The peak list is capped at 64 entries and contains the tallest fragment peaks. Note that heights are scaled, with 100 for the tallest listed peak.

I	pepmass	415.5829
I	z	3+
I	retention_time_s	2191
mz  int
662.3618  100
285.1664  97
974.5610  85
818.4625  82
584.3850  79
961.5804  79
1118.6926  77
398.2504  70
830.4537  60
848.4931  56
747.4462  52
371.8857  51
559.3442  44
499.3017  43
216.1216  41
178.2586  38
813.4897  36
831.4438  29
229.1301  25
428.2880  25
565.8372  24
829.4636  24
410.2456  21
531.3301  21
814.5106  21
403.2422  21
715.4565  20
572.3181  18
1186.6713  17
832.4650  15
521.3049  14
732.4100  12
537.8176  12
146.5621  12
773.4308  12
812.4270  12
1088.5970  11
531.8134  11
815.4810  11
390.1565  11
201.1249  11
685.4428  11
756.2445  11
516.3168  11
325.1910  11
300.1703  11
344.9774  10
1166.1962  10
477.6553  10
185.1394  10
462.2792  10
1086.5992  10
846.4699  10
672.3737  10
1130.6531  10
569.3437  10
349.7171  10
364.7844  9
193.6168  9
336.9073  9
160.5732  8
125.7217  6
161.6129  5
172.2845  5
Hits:
- [Gln->pyro-Glu]-QRLTYRRRL: secure, 99%
Error: +0.6 ppm; Explained intensity: 54%; Protein: Large ribosomal subunit protein eL34 (RPL34, P49207); Protein positions: 3-11; Organism: Homo sapiens; Neutral mass: 1243.727 Da
Fragment annotation:
662.3618	c_5
285.1664	c_2
974.5610	c_7
818.4625	c_6
584.3850	z_4
961.5804	z_7
1118.6926	z_8+H
398.2504	c_3
848.4931	z_6
747.4462	z_5
559.3442	z_8++
499.3017	c_4
428.2880	z_3
565.8372	c_8++
1130.6531	c_8

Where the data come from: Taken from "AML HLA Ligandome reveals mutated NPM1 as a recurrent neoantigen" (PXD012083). The sample was prepared from Homo sapiens. The sample: clinical group: acute myeloid leukemia; extract: HLA-bound peptides (immunoprecipitation). Enzyme field: none; sample not digested. Fragmentation | EThcD.